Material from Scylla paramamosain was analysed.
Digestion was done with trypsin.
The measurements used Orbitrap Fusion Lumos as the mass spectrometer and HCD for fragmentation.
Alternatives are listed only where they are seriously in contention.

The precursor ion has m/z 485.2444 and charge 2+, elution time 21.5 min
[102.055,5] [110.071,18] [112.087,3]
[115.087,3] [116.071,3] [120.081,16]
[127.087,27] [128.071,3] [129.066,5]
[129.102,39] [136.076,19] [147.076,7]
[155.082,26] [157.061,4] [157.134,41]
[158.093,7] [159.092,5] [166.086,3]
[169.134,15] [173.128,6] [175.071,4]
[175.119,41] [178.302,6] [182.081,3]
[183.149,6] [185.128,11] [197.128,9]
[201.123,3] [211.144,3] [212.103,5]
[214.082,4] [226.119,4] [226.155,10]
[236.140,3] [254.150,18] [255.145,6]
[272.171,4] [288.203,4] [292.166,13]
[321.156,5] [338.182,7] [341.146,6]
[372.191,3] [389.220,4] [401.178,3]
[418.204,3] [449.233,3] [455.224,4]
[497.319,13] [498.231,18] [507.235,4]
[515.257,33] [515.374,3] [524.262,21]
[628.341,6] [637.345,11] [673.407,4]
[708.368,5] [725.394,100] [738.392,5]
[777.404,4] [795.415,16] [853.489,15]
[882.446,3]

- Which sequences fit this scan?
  {"SSGTIWYR": "99%"}

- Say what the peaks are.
  - y1, 175.119
- y3, 524.262
- immonium Y, 136.076
- y6, 795.415
- y4, 637.345
- a2, 147.076
- y2, 338.182
- y1-NH3, 158.093
- immonium W, 159.092
- y2-NH3, 321.156
- y5, 738.392
- b2-H2O, 157.061
- b2, 175.071
- y3-NH3, 507.235
- y6-H2O, 777.404
- b3-H2O, 214.082
- y7, 882.446
- immonium R-NH3, 112.087

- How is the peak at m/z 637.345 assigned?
  You are looking at y4 at m/z 637.345, which corresponds to the last 4 residues (IWYR), charge 1+.

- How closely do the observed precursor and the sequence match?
  +2.7 ppm, based on a calculated m/z of 485.2431.

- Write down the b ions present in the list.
  b2.

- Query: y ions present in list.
  y1, y2, y3, y4, y5, y6 and y7.